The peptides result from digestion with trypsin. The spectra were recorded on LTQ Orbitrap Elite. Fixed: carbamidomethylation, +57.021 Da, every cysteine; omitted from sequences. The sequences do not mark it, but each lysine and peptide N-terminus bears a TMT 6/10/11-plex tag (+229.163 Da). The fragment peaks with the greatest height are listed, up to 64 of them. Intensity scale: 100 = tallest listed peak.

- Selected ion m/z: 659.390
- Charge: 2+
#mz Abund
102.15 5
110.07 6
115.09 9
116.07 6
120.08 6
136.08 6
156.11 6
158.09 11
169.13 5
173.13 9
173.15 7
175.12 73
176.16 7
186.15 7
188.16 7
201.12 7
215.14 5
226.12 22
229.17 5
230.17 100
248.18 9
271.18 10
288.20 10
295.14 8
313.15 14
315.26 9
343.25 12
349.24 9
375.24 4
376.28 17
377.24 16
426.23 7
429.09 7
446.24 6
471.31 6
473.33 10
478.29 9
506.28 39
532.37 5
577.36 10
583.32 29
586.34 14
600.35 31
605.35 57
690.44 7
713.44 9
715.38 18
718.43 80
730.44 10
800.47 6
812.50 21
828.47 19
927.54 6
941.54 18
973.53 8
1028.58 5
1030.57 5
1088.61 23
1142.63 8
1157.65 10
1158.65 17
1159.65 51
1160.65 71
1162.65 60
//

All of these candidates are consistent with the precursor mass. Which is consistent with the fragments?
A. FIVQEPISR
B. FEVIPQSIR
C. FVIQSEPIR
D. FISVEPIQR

B
Matched ions (b and y): 5 for A, 12 for B, 5 for C and 5 for D.

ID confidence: very strong
Fragment ions: {"120.08": "imm F", "158.09": "y1-NH3", "173.13": "int. SI-CO", "175.12": "y1", "201.12": "int. SI", "226.12": "int. PQ", "230.17": "tag ion", "271.18": "y2-NH3", "288.20": "y2", "295.14": "int. PQS-H2O", "313.15": "int. PQS", "349.24": "a1", "375.24": "y3", "377.24": "b1", "426.23": "int. IPQS", "478.29": "a2", "506.28": "b2", "577.36": "a3", "583.32": "y5-NH3", "600.35": "y5", "605.35": "b3", "690.44": "a4", "713.44": "y6", "718.43": "b4", "812.50": "y7", "941.54": "y8", "1030.57": "b7"}